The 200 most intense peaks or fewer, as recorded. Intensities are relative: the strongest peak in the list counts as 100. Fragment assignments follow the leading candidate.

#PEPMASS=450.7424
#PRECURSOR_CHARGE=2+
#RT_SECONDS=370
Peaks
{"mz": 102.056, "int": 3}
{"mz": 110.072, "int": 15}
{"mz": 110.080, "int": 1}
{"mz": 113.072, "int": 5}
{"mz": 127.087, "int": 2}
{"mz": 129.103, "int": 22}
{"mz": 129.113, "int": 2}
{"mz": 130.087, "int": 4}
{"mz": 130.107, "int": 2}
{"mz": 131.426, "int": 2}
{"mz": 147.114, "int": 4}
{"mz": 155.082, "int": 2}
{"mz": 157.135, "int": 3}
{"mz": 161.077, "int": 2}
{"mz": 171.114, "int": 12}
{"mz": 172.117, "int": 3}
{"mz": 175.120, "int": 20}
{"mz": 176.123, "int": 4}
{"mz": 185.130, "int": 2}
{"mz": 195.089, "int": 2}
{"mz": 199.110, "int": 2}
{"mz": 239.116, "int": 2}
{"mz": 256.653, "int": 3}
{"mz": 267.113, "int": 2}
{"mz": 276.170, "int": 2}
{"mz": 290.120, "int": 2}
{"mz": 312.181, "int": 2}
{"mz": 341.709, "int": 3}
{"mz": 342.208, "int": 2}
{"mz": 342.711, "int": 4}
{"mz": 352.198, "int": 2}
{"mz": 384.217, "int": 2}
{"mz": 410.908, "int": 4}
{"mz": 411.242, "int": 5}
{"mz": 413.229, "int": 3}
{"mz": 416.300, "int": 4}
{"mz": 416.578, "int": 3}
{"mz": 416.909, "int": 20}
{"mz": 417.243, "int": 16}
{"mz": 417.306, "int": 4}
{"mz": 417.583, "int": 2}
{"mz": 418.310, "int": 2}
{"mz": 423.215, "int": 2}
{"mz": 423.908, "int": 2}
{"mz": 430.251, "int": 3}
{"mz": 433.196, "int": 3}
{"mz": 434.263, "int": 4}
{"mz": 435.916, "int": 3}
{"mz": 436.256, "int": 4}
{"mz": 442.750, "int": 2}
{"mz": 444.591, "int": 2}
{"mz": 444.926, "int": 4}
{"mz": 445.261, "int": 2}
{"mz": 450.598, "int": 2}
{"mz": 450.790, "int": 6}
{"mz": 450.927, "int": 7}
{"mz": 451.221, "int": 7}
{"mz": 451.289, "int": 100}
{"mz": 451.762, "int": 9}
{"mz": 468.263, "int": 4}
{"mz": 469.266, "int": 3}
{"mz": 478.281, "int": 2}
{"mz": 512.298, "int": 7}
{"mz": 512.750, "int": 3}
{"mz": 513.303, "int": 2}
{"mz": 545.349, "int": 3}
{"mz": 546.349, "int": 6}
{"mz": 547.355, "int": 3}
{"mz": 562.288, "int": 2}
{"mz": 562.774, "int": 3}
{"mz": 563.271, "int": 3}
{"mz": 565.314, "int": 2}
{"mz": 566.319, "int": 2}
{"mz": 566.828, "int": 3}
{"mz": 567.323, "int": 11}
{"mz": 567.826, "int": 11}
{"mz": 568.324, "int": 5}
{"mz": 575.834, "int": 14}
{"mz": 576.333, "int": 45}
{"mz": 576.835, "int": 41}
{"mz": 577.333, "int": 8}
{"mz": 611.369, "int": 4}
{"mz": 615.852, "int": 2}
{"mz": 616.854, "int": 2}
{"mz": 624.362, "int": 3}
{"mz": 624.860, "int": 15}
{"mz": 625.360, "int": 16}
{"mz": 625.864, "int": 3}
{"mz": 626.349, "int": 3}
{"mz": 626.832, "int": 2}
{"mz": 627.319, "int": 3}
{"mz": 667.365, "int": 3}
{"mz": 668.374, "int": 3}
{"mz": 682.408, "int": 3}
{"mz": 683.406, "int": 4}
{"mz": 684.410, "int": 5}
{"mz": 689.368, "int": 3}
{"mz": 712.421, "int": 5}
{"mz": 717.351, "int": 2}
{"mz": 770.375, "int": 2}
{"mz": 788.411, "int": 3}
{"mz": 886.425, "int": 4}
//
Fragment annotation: 175.120 (y1 +R); 276.170 (y2 +T); 413.229 (y3 +H); 512.298 (y4 +V); 256.653 (y4²⁺); 611.369 (y5 +V); 712.421 (y6 +T); 290.120 (b3 +GMT); 161.077 (a2); 110.072 (Imm-H); 176.123 (y1 iso1); 513.303 (y4 iso1)
Match: GMTVVHTR (near certain)
Molecular formula: C37H65N13O11S
Theoretical neutral mass: 899.4647 Da
Matched intensity: 11%
Backbone bonds with an ion: 6 of 7
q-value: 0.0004
Organism: Acididesulfobacillus acetoxydans
Neutral mass: 899.470 Da

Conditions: The biological source of the sample is Acididesulfobacillus acetoxydans. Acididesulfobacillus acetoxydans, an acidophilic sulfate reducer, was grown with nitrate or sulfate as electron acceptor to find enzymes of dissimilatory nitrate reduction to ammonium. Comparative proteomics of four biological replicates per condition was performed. Recorded for this sample: strain: DSM 29876; material: cells; medium: anoxic basal medium with glycerol and yeast extract; time: mid-exponential phase; treatment: sulfate as electron acceptor (20 mM sulfate). Peptides were generated by digestion with trypsin. Mass spectrometer Orbitrap Exploris 480, fragmentation HCD.